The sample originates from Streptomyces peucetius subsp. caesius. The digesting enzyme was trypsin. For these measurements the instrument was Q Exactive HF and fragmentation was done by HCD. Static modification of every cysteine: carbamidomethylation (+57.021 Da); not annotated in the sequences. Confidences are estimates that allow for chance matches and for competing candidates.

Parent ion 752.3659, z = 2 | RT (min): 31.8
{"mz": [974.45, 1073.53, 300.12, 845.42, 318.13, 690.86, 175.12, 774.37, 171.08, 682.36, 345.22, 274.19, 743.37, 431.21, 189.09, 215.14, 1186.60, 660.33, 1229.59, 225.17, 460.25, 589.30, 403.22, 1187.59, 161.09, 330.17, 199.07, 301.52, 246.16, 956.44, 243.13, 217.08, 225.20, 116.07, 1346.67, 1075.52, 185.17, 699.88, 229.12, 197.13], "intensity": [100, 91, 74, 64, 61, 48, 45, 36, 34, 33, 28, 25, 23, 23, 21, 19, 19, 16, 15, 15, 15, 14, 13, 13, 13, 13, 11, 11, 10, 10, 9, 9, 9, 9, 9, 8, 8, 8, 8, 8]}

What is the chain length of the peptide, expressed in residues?
Peptide length = 14 residues.

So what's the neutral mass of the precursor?
By the relation M = (m/z − 1.00728) × 2, M is 1502.717 Da.

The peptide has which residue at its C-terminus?
R = arginine.

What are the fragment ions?
- 175.12: y(1) +R
- 246.16: y(2) +A
- 345.22: y(3) +V
- 460.25: y(4) +D
- 589.30: y(5) +E
- 660.33: y(6) +A
- 774.37: y(7) +N
- 845.42: y(8) +A
- 974.45: y(9) +E
- 1073.53: y(10) +V
- 1186.60: y(11) +I
- 189.09: b(2) +TS
- 318.13: b(3) +E
- 431.21: b(4) +I
- 956.44: y(9)-H2O
- 171.08: b(2)-H2O
- 300.12: b(3)-H2O
- 161.09: a(2)
- 403.22: a(4)
- 199.07: SE-H2O internal
- 215.14: EI-CO internal
- 217.08: SE internal
- 229.12: VE internal
- 243.13: EI internal
- 330.17: SEI internal

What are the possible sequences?
TSEIVEANAEDVAR, 90%

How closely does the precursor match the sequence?
Theory gives m/z 752.3679; the error is then -2.7 ppm.